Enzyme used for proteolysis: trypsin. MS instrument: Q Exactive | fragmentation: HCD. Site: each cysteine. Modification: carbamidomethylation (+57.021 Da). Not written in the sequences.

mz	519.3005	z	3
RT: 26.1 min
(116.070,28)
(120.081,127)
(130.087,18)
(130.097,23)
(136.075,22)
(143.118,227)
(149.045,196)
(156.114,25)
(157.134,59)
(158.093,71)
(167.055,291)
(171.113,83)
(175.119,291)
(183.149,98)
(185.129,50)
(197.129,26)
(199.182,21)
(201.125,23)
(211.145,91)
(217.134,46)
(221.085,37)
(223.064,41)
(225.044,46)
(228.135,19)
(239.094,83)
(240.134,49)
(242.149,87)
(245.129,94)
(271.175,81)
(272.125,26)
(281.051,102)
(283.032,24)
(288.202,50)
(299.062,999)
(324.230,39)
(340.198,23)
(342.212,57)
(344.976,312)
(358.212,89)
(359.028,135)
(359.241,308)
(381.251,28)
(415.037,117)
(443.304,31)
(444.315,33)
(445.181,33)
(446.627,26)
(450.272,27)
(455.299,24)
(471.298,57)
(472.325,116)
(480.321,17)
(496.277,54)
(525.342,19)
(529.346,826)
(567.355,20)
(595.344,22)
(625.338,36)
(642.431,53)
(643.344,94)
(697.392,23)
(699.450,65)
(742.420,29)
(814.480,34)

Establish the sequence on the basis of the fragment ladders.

Precursor neutral mass is 1554.880 Da (m/z 519.3005, charge state 3+).

y series, C-terminal end first, starting from the mass of water plus a proton (19.018):
y1 175.119: +156.101 = R
y2 288.202: +113.083 = L/I
y3 359.241: +71.039 = A
y4 472.325: +113.084 = L/I
y5 529.346: +57.021 = G
y6 642.431: +113.085 = L/I
y7 699.450: +57.019 = G
y8 814.480: +115.030 = D
Difference between MH+ and the last y ion: 741.41 = an unread stretch

b ions in order from the N-terminus, measured from a proton (1.007):
b2 245.129: +244.122 = a gap, perhaps F + P, or L/I + M
b3 358.212: +113.083 = L/I
b4 471.298: +113.086 = L/I
b6 643.344: +172.046 = a gap, perhaps D + G
b7 742.420: +99.076 = V

From these steps alone: {244.122}LL{172.046}VDGLGLALR. Read L as L or I.

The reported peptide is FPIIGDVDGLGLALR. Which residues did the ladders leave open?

FP accounts for the 244.122 gap (calc. 244.121).
GD accounts for the 172.046 gap (calc. 172.048).
The peptide's calculated mass is 1554.877 Da.

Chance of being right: 99%
Marked peaks: 120.081 is immonium F, 143.118 is IG-CO internal, 157.134 is LA-CO internal, 158.093 is y1-NH3, 171.113 is IG internal, 175.119 is y1, 183.149 is PI-CO internal, 185.129 is LA internal, 211.145 is PI internal, 217.134 is a2, 228.135 is GLG internal, 242.149 is GLA internal, 245.129 is b2, 271.175 is y2-NH3, 272.125 is GDV internal, 288.202 is y2, 324.230 is PII internal, 340.198 is b3-H2O, 342.212 is y3-NH3, 358.212 is b3, 359.241 is y3, 381.251 is PIIG internal, 443.304 is a4, 455.299 is y4-NH3, 471.298 is b4, 472.325 is y4, 496.277 is PIIGD internal, 529.346 is y5, 595.344 is PIIGDV internal, 625.338 is b6-H2O, 642.431 is y6, 643.344 is b6, 699.450 is y7, 742.420 is b7, 814.480 is y8